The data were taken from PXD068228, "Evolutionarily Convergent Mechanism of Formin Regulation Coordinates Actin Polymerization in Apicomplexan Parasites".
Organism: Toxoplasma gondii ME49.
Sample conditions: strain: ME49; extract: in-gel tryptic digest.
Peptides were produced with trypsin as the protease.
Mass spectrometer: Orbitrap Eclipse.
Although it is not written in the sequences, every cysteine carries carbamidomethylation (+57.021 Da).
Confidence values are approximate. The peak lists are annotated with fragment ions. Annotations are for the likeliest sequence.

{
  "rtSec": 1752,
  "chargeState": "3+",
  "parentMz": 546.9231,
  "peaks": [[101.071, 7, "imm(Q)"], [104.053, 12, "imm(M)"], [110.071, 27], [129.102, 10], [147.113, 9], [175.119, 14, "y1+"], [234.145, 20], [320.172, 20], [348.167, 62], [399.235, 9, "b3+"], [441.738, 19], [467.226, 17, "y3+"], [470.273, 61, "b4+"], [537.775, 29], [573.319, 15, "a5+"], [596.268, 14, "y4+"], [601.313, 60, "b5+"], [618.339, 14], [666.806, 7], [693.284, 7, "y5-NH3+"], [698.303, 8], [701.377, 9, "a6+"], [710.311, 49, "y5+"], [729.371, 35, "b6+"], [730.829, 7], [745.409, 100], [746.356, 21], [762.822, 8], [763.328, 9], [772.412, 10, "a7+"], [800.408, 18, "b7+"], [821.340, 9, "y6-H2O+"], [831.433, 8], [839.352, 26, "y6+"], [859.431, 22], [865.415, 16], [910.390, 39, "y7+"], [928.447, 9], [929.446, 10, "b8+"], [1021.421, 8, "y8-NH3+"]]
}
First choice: RLEAMQAENEYER
Certainty: 0.99
Other candidates: none
Formula: C67H107N21O25S; Precursor mass error: +0.4 ppm; Matched intensity: 50%; Protein match: Transmembrane protein (TGME49_238100, A0A125YUL0); Protein's organism: Toxoplasma gondii; Neutral mass: 1637.747 Da; Stretches of unproven order: R1-E3, Y11-E12